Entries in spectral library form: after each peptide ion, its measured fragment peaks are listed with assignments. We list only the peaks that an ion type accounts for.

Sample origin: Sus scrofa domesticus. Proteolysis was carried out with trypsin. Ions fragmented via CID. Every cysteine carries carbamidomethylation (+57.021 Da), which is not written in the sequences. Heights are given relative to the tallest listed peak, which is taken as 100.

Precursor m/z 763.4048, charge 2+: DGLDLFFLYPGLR
1240.676 = 12 y10
1125.640 = 11 y9
1084.533 = 5 b9
1012.559 = 57 y8
921.466 = 9 b8
865.493 = 66 y7
808.381 = 11 b7
790.375 = 4 b7-H2O
718.423 = 54 y6
661.319 = 14 b6
643.302 = 6 b6-H2O
633.318 = 8 a6
605.340 = 81 y5
588.303 = 5 y5-NH3
514.250 = 26 b5
496.237 = 6 b5-H2O
486.253 = 20 a5
442.275 = 92 y4
425.243 = 11 y4-NH3
401.165 = 68 b4
383.159 = 8 b4-H2O
376.185 = 10 internal DLF
295.142 = 6 internal FF
286.138 = 44 b3
268.164 = 5 internal PGL
268.129 = 4 b3-H2O
261.161 = 12 internal LF
258.142 = 20 a3
233.162 = 5 internal LF-CO
229.117 = 17 internal LD
201.124 = 11 internal LD-CO
175.116 = 10 y1
173.053 = 12 b2
145.058 = 5 a2
120.079 = 9 immonium F
88.038 = 5 a1
86.095 = 100 immonium L/I
70.063 = 5 immonium P
Match probability: 99%

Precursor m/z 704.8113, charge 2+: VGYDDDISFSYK
1309.553 = 12 y11
1089.465 = 14 y9
974.443 = 16 y8
859.402 = 5 y7
744.392 = 5 y6
631.300 = 17 y5
626.763 = 10 y10 2+
618.263 = 7 y10-NH3 2+
550.210 = 5 b5
544.275 = 6 y4
509.146 = 5 internal YDDD
435.180 = 10 b4
397.209 = 19 y3
320.156 = 10 b3
310.173 = 7 y2
251.102 = 11 internal SY
157.095 = 19 b2
136.074 = 100 immonium Y
129.099 = 12 a2
86.095 = 18 immonium L/I
72.080 = 37 immonium V
Match probability: 99%

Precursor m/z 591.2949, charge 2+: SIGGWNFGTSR
981.448 = 35 y9
924.417 = 4 y8
681.322 = 13 y6
491.225 = 5 y9 2+
420.218 = 21 y4
363.192 = 4 y3
341.171 = 5 y6 2+
301.127 = 4 internal WN
262.149 = 4 y2
258.140 = 8 b3
201.121 = 12 b2
175.118 = 6 y1
173.127 = 100 a2
159.088 = 5 immonium W
120.078 = 8 immonium F
86.096 = 27 immonium L/I
Match probability: 99%